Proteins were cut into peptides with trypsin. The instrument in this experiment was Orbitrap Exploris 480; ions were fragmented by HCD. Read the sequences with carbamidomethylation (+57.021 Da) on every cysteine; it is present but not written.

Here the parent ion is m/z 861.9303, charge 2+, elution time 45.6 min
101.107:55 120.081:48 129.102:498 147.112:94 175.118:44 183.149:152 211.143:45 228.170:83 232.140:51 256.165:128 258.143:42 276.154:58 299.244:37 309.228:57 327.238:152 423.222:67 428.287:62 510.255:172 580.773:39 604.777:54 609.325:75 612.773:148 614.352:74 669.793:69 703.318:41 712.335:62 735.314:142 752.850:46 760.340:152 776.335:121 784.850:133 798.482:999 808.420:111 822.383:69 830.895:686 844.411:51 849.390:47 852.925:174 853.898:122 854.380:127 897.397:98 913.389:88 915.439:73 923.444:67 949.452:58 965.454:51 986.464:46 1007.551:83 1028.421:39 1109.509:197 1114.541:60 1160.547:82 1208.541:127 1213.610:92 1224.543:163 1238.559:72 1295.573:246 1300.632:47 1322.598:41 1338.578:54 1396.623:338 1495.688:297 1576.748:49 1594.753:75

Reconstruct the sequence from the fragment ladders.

With a charge of 2+, the precursor at m/z 861.9303 amounts to 1721.846 Da as a neutral molecule.

y series from the C-terminal end, starting value H2O + H+ (19.018):
y1 147.112: +128.094 = K
y2 276.154: +129.042 = E
y3 423.222: +147.068 = F
y4 510.255: +87.033 = S
y5 609.325: +99.070 = V
y7 808.420: +199.095 = a gap that could be A + Q
y8 923.444: +115.024 = D
y ion 1109.509: +186.065 = a gap that could be W, or A + D, or E + G
y ion 1238.559: +129.050 = E
y ion 1295.573: +57.014 = G
y ion 1396.623: +101.050 = T
y ion 1495.688: +99.065 = V
y ion 1594.753: +99.065 = V
From: last y ion; to: whole peptide (MH+); difference: 128.10 = K

b series (read from the N-terminus; start 1.007, a proton):
b2 228.170: +227.163 = a gap that could be K + V
b3 327.238: +99.068 = V
b4 428.287: +101.049 = T
b ion 614.352: +186.065 = a gap that could be W, or A + D, or E + G
b ion 915.439: +301.087 = a gap that could be D + W
b ion 1114.541: +199.102 = a gap that could be A + Q
b ion 1213.610: +99.069 = V
b ion 1300.632: +87.022 = S
b ion 1576.748: +276.116 = a gap that could be E + F
Gap from the last b ion to MH+ - H2O: 128.09 = K

Partial sequence: KVVTGE(186.065 Da)D(199.102 Da)VSFEK.

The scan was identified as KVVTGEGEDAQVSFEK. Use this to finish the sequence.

186.065 = GE (calculated 186.064)
199.102 = AQ (calculated 199.096)
The whole peptide comes to 1721.847 Da, against 1721.846 measured.

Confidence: 99%
What each peak is:
101.107	a1
120.081	Imm-F
129.102	y1-H2O
147.112	y1
211.143	b2-NH3
228.170	b2
258.143	y2-H2O
276.154	y2
299.244	a3
309.228	b3-H2O
327.238	b3
423.222	y3
428.287	b4
510.255	y4
609.325	y5
614.352	b6
808.420	y7
852.925	prec-H2O^2
915.439	b9
923.444	y8
1109.509	y10
1114.541	b11
1213.610	b12
1238.559	y11
1295.573	y12
1300.632	b13
1396.623	y13
1495.688	y14
1576.748	b15
1594.753	y15
Probable co-eluting peptide: GVVMNPVDHPM[Oxidation]GGGEGR/2 at m/z 862.89, with y1 175.118, y2 232.140, b3 256.165, y8 776.335, y9 913.389, b9 949.452, y10 1028.421, y12 1224.543, y13 1338.578